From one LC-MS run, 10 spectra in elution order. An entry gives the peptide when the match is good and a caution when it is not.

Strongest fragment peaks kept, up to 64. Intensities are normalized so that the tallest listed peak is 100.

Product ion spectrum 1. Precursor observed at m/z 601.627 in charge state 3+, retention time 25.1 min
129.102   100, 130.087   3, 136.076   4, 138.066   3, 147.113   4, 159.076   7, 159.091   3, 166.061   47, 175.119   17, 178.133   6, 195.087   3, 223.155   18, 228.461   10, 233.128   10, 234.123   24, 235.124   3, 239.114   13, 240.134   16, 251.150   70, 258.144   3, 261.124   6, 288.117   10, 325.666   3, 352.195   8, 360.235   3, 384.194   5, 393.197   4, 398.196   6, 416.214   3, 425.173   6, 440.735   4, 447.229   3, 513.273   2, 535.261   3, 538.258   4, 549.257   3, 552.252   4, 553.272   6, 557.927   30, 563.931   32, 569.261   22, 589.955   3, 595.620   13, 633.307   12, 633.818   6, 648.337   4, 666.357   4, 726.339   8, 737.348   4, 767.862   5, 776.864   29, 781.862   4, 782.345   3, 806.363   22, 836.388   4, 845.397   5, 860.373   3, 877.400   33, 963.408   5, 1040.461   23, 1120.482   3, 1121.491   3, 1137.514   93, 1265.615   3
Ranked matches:
#1 IHTGEKPYQC[+31.9898]KVCHK (0.45)
#2 IHTGEKPYQCKVC[+31.9898]HK (0.40)
#3 other (0.15)
The site of the modification is ambiguous.
Source protein: Zinc finger and BTB domain-containing protein 39 (ZBTB39, O15060)
Fragment ions, taking the likeliest candidate:
y1-H2O 129.10
y9 1137.51
b2 251.15
y7 877.40
y14+++ 563.93
y13++ 776.86
y8 1040.46
y9++ 569.26
a2 223.16
internal EK-H2O 240.13
precursor-H2O+++ 595.62
internal HT 239.11
y10++ 633.31
internal PY-CO 233.13
internal TGE 288.12
y12++ 726.34
b3 352.20
internal TG 159.08
internal HTGE 425.17
internal PY 261.12
y14++ 845.40
y13-H2O++ 767.86
y14-H2O++ 836.39
immonium Y 136.08
b5 538.26
b6 666.36
y1 147.11
b6-H2O 648.34
y10 1265.62
internal EK 258.14
y9-NH3 isotope 1121.49
y1-NH3 130.09
y9-NH3 1120.48
y7-NH3 860.37
internal TGEK 416.21

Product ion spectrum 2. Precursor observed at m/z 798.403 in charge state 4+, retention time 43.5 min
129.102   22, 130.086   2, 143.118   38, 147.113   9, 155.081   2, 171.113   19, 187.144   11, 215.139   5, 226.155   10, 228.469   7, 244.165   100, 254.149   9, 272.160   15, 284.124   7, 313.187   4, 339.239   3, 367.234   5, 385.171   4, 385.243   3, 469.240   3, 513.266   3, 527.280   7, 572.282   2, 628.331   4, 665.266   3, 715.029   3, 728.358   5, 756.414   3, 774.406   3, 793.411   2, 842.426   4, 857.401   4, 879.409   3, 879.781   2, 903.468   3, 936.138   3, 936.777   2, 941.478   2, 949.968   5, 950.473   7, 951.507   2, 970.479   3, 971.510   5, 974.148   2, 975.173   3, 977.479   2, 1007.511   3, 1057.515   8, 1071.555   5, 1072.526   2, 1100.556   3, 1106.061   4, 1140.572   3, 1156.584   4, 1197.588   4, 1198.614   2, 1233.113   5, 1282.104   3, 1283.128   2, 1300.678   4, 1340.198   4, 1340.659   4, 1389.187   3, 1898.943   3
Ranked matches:
#1 AVTIANS[+79.9663]PSKPSEKDSVVSLESQKTPADPK (0.75)
#2 AVTIANSPS[+79.9663]KPSEKDSVVSLESQKTPADPK (0.10)
#3 other (0.15)
The site of the modification is ambiguous.
Source protein: Serum response factor-binding protein 1 (SRFBP1, Q8NEF9)
Fragment ions, taking the likeliest candidate:
y2 244.17
a2 143.12
y1-H2O 129.10
b2 171.11
b3 272.16
internal TI-CO 187.14
y2-H2O 226.16
y1 147.11
b3-H2O 254.15
internal PAD 284.12
y5 527.28
y9 971.51
internal TI 215.14
b4-H2O 367.23
y20++ 1071.56
y6 628.33
y12 1300.68
internal PSK 313.19
y16-NH3++ 842.43
internal TPAD 385.17
y7 756.41
y10 1100.56
b4 385.24
y28+++ 1007.51
y26+++ 936.14
y15++ 793.41
y1-NH3 130.09

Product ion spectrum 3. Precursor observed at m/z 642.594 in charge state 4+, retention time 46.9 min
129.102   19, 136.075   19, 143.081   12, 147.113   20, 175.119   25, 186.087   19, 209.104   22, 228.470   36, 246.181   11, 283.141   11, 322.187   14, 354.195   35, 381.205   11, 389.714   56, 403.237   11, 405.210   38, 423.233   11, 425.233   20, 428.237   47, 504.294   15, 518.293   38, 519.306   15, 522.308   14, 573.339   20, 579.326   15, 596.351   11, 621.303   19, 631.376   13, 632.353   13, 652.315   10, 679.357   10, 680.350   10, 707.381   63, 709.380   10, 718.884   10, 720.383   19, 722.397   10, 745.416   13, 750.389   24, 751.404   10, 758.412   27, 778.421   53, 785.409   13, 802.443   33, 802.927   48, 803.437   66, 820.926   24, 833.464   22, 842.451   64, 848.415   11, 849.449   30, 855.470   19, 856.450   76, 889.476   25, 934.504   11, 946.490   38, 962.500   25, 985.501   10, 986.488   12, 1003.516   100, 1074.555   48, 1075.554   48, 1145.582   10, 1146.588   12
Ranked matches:
#1 YLRTWLEPAPRGEAAPGQGQAAVK with an M+1 precursor (0.90)
Monoisotopic mass: 2565.3452 Da
Source protein: Homeobox protein Hox-B9 (HOXB9, P17482)
Order taken from the database: Y1-W5, P8-A9, P10-E13, G17-Q18, G19-A22
Fragment ions:
b15++ 856.45
y17++ 802.93
y9++ 428.24
y8 758.41
b7 962.50
b14++ 820.93
b6 833.46
y6 573.34
y1 147.11
b5 720.38
y1-H2O 129.10
immonium Y 136.08
y9 855.47
b13++ 785.41
internal PGQ 283.14
y2 246.18
y15++ 718.88

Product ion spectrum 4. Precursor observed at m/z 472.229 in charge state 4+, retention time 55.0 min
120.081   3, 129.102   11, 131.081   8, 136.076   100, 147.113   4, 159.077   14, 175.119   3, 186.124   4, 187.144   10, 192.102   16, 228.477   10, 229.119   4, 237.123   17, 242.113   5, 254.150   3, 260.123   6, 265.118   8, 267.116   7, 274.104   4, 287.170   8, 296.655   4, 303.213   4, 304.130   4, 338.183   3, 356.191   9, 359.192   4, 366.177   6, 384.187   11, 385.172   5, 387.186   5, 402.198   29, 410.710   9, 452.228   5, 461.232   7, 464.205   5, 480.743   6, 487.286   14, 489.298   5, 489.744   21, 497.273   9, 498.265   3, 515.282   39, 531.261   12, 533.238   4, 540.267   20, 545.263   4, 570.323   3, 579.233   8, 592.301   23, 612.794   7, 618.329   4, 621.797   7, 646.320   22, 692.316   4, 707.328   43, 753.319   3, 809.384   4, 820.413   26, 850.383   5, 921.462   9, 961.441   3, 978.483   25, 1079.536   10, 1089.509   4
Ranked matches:
#1 KGTDIM[+15.9949]YT[-18.0106]GTLDCWRK (0.60)
#2 KGTD[-18.0106]IM[+15.9949]YTGTLDCWRK (0.15)
#3 other (0.25)
The site of the modification is ambiguous.
Fragment ions, taking the likeliest candidate:
immonium Y 136.08
y5 707.33
b5 515.28
b4 402.20
y6 820.41
y8 978.48
y4 592.30
y8++ 489.74
a5 487.29
internal GT 159.08
y9++ 531.26
b4-H2O 384.19
y1-H2O 129.10
y7 921.46
b5-H2O 497.27
y6++ 410.71
internal GT-CO 131.08
b3 287.17
y7++ 461.23
y10++ 612.79
y8-H2O++ 480.74
internal GTDI 387.19
y3 489.30
y7-H2O++ 452.23
b4-NH3 385.17
internal T[-18.0106]GT 242.11
y4++ 296.66
b2 186.12
internal GTD 274.10
y1 147.11
internal YT[-18.0106]G 304.13
internal DI 229.12
y2 303.21

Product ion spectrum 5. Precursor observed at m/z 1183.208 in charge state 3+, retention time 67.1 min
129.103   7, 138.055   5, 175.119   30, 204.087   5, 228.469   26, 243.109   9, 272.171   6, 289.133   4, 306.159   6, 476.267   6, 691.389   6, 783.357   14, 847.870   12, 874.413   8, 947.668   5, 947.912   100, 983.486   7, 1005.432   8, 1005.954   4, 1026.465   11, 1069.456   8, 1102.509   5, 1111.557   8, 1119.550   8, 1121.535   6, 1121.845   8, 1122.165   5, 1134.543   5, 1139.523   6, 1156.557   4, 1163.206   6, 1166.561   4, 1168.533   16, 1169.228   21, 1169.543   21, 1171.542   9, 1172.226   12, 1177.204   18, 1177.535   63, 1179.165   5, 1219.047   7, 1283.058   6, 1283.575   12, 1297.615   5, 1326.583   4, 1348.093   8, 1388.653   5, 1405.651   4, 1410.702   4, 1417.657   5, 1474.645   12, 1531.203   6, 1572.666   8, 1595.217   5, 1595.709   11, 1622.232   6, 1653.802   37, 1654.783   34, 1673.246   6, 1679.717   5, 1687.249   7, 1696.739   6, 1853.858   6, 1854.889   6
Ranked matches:
#1 ANGVEINREQWIQDAEECDRAGSVAT[-18.0106]CQAVM[+15.9949]R (0.15)
#2 ANGVEINREQWIQDAEECDRAGS[-18.0106]VATCQAVM[+15.9949]R (0.10)
#3 ANGVEINREQWIQDAEECD[-18.0106]RAGSVATCQAVM[+15.9949]R (0.10)
#4 other (0.65)
The site of the modification is ambiguous.
Fragment ions, taking the likeliest candidate:
y18++ 947.91
precursor-NH3+++ 1177.54
b14 1653.80
y1 175.12
precursor-H2O+++ 1177.20
y15++ 783.36
y16++ 847.87
y28-NH3++ isotope 1595.71
b3 243.11
y20++ 1069.46
y19++ 1005.43
b10 1111.56
b31++ 1687.25
b9 983.49
y22++ 1219.05
y23++ 1283.06
y30-NH3++ 1673.25
b16 1853.86
y28-NH3++ 1595.22
b11 1297.62
y11-H2O 1102.51
b12 1410.70

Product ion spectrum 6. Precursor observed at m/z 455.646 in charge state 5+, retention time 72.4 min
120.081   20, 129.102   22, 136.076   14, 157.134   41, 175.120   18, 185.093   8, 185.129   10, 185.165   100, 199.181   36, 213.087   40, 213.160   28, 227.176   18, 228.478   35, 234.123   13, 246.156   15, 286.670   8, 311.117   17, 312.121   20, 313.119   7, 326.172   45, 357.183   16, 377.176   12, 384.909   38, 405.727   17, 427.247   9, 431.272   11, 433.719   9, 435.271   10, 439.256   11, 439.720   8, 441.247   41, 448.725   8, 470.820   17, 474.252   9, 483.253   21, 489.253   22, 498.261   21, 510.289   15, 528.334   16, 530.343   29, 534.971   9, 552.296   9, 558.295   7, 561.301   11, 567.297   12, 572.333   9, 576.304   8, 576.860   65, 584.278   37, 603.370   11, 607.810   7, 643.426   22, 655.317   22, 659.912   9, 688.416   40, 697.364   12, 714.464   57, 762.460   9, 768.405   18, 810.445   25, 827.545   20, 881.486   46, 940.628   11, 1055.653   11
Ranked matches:
#1 LLSRPQDALEGVVLSPSLEAR with an aluminium ion in place of three protons (+23.958 Da) (unlocalised) (0.40)
#2 other (0.60)
Fragment ions:
b8 881.49
b8++ 441.25
a2 199.18
b7 810.45
y9-H2O++ 489.25
y9++ 498.26
b2 227.18
y1 175.12
b7++ 405.73
y2 246.16
y11-H2O++ 567.30
y13++ 697.36
y8++ 448.73
y11++ 576.30
y8-H2O++ 439.72

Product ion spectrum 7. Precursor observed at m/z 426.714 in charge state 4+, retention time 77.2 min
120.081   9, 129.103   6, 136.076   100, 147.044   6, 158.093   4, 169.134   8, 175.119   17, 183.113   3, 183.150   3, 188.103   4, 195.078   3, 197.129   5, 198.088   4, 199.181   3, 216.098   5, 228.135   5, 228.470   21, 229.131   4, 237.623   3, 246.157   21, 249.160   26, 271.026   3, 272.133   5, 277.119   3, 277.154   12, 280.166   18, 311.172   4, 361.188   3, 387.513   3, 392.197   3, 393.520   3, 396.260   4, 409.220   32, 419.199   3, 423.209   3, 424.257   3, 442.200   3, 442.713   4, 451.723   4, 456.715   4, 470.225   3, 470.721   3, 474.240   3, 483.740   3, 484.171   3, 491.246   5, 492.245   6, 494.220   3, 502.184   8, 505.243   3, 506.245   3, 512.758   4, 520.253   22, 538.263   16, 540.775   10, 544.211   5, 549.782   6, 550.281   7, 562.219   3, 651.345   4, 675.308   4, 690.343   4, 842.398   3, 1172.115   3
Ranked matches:
#1 YLNTNPVGGLLEYAR plus an aluminium ion in place of three protons (+23.958 Da), site not determined (0.90)
Source protein: Double-stranded RNA-specific adenosine deaminase (ADAR, P55265)
Fragment ions:
immonium Y 136.08
y3 409.22
a2 249.16
y2 246.16
y1 175.12
b2 277.15
y10-H2O++ 540.78
internal PV-CO 169.13
y10++ isotope 550.28
y10++ 549.78
b4 492.25
internal NT 216.10
internal PV 197.13
internal LN 228.14
y4-H2O 544.21
internal NT-H2O 198.09
y8-H2O++ 442.71
y5 675.31
y8++ 451.72
y1-NH3 158.09
internal NPV 311.17
y2-NH3 229.13
internal NT-CO 188.10
y3-NH3 392.20
y7++ 423.21
b4-H2O 474.24
b8-NH3 842.40
internal PVGGL 424.26
y4 562.22

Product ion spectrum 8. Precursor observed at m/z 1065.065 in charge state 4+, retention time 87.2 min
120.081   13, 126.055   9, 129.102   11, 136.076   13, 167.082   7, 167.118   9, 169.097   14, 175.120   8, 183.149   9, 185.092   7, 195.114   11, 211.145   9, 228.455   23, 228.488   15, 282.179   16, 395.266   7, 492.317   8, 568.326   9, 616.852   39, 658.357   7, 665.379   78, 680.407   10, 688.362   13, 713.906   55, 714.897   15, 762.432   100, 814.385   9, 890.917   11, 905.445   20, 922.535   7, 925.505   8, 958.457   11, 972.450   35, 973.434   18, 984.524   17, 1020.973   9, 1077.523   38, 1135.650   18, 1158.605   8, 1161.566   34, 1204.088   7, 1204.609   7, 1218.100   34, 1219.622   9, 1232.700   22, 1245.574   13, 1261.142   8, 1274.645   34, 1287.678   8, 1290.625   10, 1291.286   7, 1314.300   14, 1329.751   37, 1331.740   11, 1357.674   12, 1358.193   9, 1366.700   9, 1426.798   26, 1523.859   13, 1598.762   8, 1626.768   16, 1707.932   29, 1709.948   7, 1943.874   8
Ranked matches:
#1 HRLTHMEPQDFSFPGYPLPALIPSPPPPPLGTSPPLTPR with an M+2 precursor (0.90)
Monoisotopic mass: 4254.2088 Da
Source protein: Zinc finger protein 48 (ZNF48, Q96MX3)
Order taken from the database: H1-E7, P8-D10, F11-F13, P14-G15, P19-A20, P23-S24, P29-L30, G31-S33, P34-P38
Fragment ions:
y15++ 762.43
y13++ 665.38
y14++ 713.91
y12++ 616.85
b18++ 1077.52
y13 1329.75
b16++ 972.45
b22++ 1274.65
b21++ 1218.10
b20++ 1161.57
y17 1707.93
y14 1426.80
y12 1232.70
b7 905.45
y11 1135.65
internal LPA 282.18
b13 1626.77
internal PA 169.10
immonium F 120.08
b10 1245.57
immonium Y 136.08
y15 1523.86
b24-H2O++ 1357.67
internal PP 195.11
b15++ 890.92
y6 680.41
b24-NH3++ 1358.19
internal PL-CO 183.15
b24++ 1366.70
internal PP-CO 167.12
b17++ 1020.97
y11++ 568.33
internal PL 211.15
internal PLPAL 492.32
y9 925.51
y1 175.12
b16 1943.87
a13 1598.76
internal PS-H2O 167.08
internal LPAL 395.27
internal PS 185.09

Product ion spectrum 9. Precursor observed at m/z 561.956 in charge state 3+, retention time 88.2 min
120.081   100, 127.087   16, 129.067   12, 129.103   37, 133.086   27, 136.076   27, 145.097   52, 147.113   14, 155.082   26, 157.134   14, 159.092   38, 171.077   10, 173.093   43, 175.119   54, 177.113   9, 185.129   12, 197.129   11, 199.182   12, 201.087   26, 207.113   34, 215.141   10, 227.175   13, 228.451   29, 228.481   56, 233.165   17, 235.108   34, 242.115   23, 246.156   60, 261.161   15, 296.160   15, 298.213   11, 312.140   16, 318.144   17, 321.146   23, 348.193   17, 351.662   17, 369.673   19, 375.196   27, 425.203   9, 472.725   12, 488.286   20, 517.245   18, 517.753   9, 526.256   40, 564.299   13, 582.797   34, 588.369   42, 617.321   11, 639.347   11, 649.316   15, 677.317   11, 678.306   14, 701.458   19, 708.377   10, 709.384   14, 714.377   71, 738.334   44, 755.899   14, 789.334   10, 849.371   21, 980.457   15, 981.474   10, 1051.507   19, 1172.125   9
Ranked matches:
#1 ATSFLLALEPELEAR plus an aluminium ion in place of three protons (+23.958 Da), site not determined (0.90)
Source protein: Dolichyl-diphosphooligosaccharide--protein glycosyltransferase subunit 1 (RPN1, P04843)
Fragment ions:
immonium F 120.08
y6 714.38
y2 246.16
y1 175.12
a2 145.10
b2 173.09
y9++ 526.26
y10++ 582.80
internal SF 235.11
internal SF-CO 207.11
y3 375.20
b2-H2O 155.08
internal EA 201.09
b3-H2O 242.12
y7-H2O 849.37
y4 488.29
y9 1051.51
y9-H2O++ 517.25
internal FL-CO 233.17
internal SFL 348.19
internal FL 261.16
y8 980.46
internal LA-CO 157.13
internal LL 227.18
internal LA 185.13
internal LL-CO 199.18
internal LLA 298.21
y11++ 639.35
y5 617.32

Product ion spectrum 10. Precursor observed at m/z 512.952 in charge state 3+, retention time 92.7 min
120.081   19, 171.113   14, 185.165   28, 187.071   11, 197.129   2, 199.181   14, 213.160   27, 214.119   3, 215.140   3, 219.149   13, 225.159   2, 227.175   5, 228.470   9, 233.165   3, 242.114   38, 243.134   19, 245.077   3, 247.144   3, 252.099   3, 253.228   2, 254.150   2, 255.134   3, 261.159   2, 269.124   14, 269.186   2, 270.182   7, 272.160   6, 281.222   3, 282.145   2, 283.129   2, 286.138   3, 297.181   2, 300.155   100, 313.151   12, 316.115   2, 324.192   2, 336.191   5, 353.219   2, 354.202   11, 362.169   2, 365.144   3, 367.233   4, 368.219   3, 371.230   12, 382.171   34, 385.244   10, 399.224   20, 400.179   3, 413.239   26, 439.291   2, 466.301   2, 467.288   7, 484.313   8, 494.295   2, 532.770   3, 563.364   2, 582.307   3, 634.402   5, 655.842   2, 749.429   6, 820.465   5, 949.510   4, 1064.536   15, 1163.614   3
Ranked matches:
#1 LLFVDEADAFLRK (0.90)
Monoisotopic mass: 1535.8348 Da
Peptide ends: one end was not made by the enzyme
Order taken from the database: F10-K13
Fragment ions:
immonium F 120.08
y9 1064.54
a2 199.18
y6 749.43
y5 634.40
y7 820.47
b2 227.18
y8 949.51
y10++ 582.31
y9++ 532.77
y10 1163.61
y4 563.36
y11++ 655.84

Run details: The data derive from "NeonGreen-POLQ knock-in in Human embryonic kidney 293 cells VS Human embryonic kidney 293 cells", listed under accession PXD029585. Species of origin: Homo sapiens. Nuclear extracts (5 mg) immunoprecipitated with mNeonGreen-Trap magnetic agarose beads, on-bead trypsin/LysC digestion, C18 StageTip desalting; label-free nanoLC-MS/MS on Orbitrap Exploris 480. The sample: strain: HEK-293T; material: nuclear extract; extract: mNeonGreen-Trap immunoprecipitation. Peptides were produced with trypsin as the protease. These are HCD spectra acquired on Orbitrap Exploris 480.